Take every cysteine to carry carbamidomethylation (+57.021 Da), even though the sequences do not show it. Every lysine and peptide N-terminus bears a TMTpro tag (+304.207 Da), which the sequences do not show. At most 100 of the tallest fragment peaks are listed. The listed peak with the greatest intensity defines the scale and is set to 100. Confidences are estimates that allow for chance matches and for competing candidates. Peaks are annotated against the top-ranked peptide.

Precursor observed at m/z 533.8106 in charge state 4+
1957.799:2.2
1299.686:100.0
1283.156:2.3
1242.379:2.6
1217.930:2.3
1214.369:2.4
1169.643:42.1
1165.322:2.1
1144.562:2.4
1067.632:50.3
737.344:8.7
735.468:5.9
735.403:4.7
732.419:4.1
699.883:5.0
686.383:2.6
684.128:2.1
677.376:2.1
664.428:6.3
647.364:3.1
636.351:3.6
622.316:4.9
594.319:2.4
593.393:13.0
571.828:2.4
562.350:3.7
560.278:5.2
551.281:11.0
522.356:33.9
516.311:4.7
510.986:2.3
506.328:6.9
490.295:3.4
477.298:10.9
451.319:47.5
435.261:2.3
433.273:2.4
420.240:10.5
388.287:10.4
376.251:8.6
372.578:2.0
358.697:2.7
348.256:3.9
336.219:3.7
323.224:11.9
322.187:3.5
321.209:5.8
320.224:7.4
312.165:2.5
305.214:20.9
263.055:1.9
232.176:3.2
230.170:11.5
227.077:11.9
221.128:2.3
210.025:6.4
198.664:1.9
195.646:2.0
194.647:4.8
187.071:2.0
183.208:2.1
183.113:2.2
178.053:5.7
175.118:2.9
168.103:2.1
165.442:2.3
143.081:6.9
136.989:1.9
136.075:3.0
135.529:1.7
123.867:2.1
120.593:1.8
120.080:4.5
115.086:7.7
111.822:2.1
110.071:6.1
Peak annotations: whole tag (305.21) | b1 (420.24) | y1 (451.32) | y2 (522.36) | b2 (551.28) | y3 (593.39) | a3 (594.32) | b3 (622.32) | y4 (664.43) | internal DKE (677.38) | y5 (735.47) | b4 (737.34) | b5 (1169.64)
Best candidate: DMADKEVAAAAK - 0.99
Chemical formula: C74[13C]21H161N17[15N]6O28S
Theoretical neutral mass: 2131.2129 Da
Precursor error: +0.2 ppm
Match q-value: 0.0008
Neutral mass: 2131.213 Da

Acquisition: The digest was prepared with trypsin. The instrument in this experiment was Orbitrap Exploris 480. Note that fragments of known charge are reported as if singly charged.